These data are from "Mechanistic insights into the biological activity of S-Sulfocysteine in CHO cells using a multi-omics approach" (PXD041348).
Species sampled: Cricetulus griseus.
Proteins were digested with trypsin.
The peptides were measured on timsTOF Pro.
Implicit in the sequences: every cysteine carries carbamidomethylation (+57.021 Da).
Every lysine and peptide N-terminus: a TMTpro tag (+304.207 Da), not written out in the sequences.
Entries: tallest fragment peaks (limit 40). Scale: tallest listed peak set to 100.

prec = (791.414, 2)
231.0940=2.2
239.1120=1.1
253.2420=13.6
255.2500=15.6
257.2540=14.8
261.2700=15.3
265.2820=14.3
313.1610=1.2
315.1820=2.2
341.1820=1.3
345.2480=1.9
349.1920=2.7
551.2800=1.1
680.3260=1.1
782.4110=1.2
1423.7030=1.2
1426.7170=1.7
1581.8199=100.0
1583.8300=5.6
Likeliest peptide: MDELGASIAQSR
Match confidence: 60%
Competing matches: something unlisted, probability 40%
Observed mass: 1580.813 Da
Ions assigned: b2 = 551.28, b3 = 680.33, prec-H2O++ = 782.41, prec = 1581.82